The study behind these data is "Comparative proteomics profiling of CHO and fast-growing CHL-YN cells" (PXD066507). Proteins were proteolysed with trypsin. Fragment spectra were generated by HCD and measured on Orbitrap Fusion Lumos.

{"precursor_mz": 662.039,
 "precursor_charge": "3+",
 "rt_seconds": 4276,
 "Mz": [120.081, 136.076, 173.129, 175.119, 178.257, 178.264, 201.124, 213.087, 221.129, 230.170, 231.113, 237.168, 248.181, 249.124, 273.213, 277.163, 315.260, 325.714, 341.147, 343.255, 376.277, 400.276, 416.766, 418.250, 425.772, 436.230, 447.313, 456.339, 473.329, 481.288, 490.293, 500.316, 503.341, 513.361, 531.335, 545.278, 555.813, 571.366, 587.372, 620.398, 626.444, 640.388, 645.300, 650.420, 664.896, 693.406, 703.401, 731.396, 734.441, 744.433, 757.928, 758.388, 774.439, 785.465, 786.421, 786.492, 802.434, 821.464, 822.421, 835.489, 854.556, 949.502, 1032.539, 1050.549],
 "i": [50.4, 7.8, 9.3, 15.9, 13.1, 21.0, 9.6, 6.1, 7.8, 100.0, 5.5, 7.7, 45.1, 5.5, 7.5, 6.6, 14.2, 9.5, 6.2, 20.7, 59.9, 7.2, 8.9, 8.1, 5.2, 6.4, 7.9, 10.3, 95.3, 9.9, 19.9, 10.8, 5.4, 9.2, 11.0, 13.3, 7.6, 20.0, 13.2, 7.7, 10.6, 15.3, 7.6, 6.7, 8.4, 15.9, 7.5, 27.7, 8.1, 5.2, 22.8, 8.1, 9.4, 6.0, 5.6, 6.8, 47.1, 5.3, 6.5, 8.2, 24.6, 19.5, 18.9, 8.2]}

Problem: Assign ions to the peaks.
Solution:
376.277  y1+ +K(tmt)
473.329  y2+ +P
237.168  y2++
587.372  y3+ +N
734.441  y4+ +F
835.489  y5+ +T
418.250  y5++
343.255  b1+ +(tmt)-I
456.339  b2+ +I
571.366  b3+ +D
731.396  b4+ +C(cam)
802.434  b5+ +A
949.502  b6+ +F
1050.549  b7+ +T
1032.539  b7-H2O+
315.260  a1+
703.401  a4+
774.439  a5+
173.129  int. TV-CO
201.124  int. TV
221.129  int. FT-CO
231.113  int. FT-H2O
249.124  int. FT
120.081  immonium F
230.170  intact tag

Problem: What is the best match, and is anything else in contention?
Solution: {"(tmt)-IIDC(cam)AFTVTFNPK(tmt)": 0.99}

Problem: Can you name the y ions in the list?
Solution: y1, y2, y3, y4 and y5.

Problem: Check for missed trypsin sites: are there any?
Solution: No, none.

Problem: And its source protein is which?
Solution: Methionine aminopeptidase 2 (Metap2, G3HBJ9), residues 260 to 272.

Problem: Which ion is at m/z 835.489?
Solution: m/z 835.489 is assigned as y5+, that is, the last 5 residues (TFNPK), charge 1+.